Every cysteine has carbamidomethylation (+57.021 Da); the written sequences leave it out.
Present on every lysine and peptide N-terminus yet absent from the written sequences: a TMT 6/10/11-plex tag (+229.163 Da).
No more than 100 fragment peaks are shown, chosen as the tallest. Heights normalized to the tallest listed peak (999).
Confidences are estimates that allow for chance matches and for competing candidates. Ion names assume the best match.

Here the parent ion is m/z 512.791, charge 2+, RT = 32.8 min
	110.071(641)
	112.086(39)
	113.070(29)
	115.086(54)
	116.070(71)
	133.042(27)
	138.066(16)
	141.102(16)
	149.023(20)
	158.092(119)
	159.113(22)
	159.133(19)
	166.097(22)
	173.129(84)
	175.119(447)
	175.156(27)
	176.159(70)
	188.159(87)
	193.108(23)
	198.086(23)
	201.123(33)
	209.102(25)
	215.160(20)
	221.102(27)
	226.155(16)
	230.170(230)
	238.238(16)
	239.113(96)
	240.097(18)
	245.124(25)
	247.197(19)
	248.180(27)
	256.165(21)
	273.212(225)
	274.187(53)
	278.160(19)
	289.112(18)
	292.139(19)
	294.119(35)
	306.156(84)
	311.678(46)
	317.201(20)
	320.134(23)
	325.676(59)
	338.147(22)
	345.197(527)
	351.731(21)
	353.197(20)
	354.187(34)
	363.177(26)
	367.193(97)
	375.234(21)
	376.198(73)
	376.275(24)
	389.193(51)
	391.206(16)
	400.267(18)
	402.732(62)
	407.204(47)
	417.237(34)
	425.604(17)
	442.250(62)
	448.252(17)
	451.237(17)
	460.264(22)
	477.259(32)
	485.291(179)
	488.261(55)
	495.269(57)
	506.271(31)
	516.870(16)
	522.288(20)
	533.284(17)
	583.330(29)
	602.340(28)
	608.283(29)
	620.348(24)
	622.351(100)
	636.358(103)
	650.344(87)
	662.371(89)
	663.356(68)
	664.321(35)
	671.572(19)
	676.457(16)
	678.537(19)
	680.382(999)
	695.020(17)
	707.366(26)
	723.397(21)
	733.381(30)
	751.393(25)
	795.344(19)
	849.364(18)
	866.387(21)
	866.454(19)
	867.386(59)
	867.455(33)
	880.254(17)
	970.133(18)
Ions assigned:
  110.071 imm. H
  112.086 imm. R-NH3
  158.092 y1-NH3
  173.129 internal TV-CO
  175.119 y1
  201.123 internal TV
  209.102 internal AH
  221.102 internal HT-H2O
  230.170 whole tag
  239.113 internal HT
  274.187 y2
  306.156 internal PAH
  317.201 a1
  325.676 b4 2+
  345.197 b1
  367.193 b5-H2O 2+
  375.234 y3
  376.198 b5 2+
  407.204 internal PAHT
  442.250 b2
  485.291 a3
  506.271 internal PAHTV
  583.330 y5
  622.351 a4
  650.344 b4
  662.371 y6-H2O
  663.356 y6-NH3
  680.382 y6
  723.397 a5
  733.381 b5-H2O
  751.393 b5
Possible peptides:
1. DPAHTVR [0.85]
Chemical formula: C41[13C]4H74N13[15N]O13
Calculated monoisotopic mass: 1023.5664 Da
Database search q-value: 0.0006
Protein: Pumilio homolog 3 (PUM3, Q15397)
Position in protein: 450-456
Organism: Homo sapiens
Precursor neutral mass: 1023.567 Da
Residues whose order the peaks leave open: A3-H4

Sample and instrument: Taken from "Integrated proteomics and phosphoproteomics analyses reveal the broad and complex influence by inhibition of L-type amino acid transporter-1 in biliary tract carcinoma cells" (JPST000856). The sample was obtained from Homo sapiens. Conditions of this sample: strain: KKU-100; material: biliary tract cancer cells; extract: whole proteome. Cleaved with trypsin. The instrument used was Q Exactive.